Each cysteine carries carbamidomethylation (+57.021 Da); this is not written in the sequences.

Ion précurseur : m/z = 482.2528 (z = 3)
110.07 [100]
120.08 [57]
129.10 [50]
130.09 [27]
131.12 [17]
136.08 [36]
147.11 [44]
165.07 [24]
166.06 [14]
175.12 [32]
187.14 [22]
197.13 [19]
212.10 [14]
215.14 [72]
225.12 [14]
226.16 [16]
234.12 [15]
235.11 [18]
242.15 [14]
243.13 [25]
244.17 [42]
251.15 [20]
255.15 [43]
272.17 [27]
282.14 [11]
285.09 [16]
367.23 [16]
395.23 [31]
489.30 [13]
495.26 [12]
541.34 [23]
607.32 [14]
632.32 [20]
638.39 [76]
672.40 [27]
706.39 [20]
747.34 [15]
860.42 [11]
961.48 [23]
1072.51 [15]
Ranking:
- IELQTLDHNSFK (secure)
Formula: C64H101N17O21
Theoretical neutral mass: 1443.7358 Da
Precursor error: +0.5 ppm
Backbone bonds with an ion: 7 of 11
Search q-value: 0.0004
Protein match: Ras-related protein Rab-1A (LOC118273454, A0A2H1VZL7)
Position in protein: 182-193
Measured neutral mass: 1443.737 Da
Order not shown by the fragments: I1-E2, L3-Q4, N9-F11
Matched peaks:
110.07 imm. H
120.08 imm. F
129.10 y1-H2O
130.09 y1-NH3
147.11 y1
215.14 a2
225.12 b2-H2O
243.13 b2
495.26 y4
632.32 y5
747.34 y6
860.42 y7
961.48 y8
1072.51 y9-NH3

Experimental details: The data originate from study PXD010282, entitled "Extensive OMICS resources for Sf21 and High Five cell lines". The study covers Spodoptera frugiperda and Trichoplusia ni. Sample conditions: strain: Sf21; material: cells; extract: tryptic peptides, high pH reversed-phase prefractionated; method: MaxQuant Andromeda peak list, HCD FTMS. Protease for the digest: trypsin. These are deconvoluted peaks, so an ion of higher charge, the precursor included, can appear at its 1+ m/z.